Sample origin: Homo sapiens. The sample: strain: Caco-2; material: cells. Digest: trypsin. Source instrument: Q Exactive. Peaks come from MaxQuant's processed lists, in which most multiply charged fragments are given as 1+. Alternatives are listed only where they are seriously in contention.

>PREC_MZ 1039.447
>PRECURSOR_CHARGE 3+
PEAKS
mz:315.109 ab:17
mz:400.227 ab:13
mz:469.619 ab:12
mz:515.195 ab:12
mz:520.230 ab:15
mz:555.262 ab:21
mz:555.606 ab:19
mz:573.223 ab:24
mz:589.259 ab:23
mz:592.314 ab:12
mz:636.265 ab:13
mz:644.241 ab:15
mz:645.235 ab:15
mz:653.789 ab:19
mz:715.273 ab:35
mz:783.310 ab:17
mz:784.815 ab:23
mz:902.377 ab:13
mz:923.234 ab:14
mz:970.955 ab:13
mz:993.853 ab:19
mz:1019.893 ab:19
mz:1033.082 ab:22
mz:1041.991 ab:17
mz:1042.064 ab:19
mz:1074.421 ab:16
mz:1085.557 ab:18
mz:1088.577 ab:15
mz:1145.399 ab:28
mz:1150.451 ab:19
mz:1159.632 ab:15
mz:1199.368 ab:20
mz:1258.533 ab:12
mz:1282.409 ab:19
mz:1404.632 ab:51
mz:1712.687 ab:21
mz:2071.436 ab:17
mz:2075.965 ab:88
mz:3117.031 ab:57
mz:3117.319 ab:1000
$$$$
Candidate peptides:
1. PGC[Carbamidomethyl]EAEAETEAIC[Carbamidomethyl]FFVQQFTDMEHNR: 0.90
Modifications: carbamidomethylation on C3 and carbamidomethylation on C13
Matched intensity: 14%
Bonds covered: 10 of 25
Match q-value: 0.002
Source protein: Fatty acid synthase (FASN, P49327)
Precursor neutral mass: 3115.319 Da
Termini: one end was not made by the enzyme
Residues the ladder does not order: P1-C3, E4-A5, E8-E10, A11-I12, C13-F15, V16-Q17, Q18-F19, T20-M22, E23-R26
Ions assigned:
b3 315.109
b5 515.195
y4 555.262
y9++ 589.259
b6 644.241
b7 715.273
y6-H2O 783.310
y7 902.377
b10 1074.421
b12 1258.533
y11 1404.632
b15 1712.687